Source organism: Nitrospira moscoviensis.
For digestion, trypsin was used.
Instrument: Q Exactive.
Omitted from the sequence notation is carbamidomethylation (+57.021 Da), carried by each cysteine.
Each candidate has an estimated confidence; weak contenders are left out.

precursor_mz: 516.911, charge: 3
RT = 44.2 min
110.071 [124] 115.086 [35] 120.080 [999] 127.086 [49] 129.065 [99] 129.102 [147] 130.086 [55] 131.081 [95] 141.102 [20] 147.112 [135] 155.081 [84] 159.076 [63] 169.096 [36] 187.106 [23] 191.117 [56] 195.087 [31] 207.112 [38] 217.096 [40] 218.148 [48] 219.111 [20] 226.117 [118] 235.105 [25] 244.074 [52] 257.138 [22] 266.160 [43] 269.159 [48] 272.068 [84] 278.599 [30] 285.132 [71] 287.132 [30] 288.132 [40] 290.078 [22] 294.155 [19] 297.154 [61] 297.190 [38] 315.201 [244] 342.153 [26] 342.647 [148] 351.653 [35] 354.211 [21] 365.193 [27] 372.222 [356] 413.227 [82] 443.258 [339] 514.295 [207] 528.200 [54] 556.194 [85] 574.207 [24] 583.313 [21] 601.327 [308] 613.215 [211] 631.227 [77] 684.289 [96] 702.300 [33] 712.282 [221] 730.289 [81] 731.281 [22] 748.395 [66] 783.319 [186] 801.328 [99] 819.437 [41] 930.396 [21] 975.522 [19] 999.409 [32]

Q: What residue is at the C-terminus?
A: K, that is, lysine.

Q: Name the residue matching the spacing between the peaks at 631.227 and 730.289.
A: A difference of 99.062 is observed; it matches valine (V), residue mass 99.068.

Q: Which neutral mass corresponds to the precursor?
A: From (m/z − 1.00728) × 3 we get 1547.711 Da.

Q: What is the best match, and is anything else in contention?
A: ECFHGVAFSAAGPAK (confident, 99%)

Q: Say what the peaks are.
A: 147.112: y1, 218.148: y2, 315.201: y3, 372.222: y4, 443.258: y5, 514.295: y6, 601.327: y7, 748.395: y8, 819.437: y9, 975.522: y11, 290.078: b2, 574.207: b4, 631.227: b5, 730.289: b6, 801.328: b7, 129.102: y1-H2O, 130.086: y1-NH3, 297.190: y3-H2O, 354.211: y4-H2O, 583.313: y7-H2O, 272.068: b2-H2O, 556.194: b4-H2O, 278.599: b4-H2O++, 613.215: b5-H2O, 712.282: b6-H2O, 783.319: b7-H2O, 930.396: b8-H2O, 702.300: a6, 127.086: int(GP-CO), 129.065: int(AG), 131.081: int(SA-CO), 141.102: int(PA-CO), 155.081: int(GP), 159.076: int(SA), 169.096: int(PA), 191.117: int(AF-CO), 195.087: int(HG), 207.112: int(FS-CO), 217.096: int(FS-H2O), 219.111: int(AF), 226.117: int(AGP), 235.105: int(FS), 257.138: int(FH-CO), 285.132: int(FH), 287.132: int(SAAG), 294.155: int(HGV), 297.154: int(AAGP), 342.153: int(FHG), 365.193: int(HGVA), 110.071: immonium H, 120.080: immonium F

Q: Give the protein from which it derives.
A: IPT/TIG domain-containing protein (NITMOv2_1097, A0A0K2G998), residues 99 to 113.

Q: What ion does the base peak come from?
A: The peak at m/z 120.080 comes from immonium F, that is, the immonium ion of phenylalanine.

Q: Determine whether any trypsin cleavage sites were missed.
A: No site was missed.

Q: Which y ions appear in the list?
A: y1, y2, y3, y4, y5, y6, y7, y8, y9 and y11.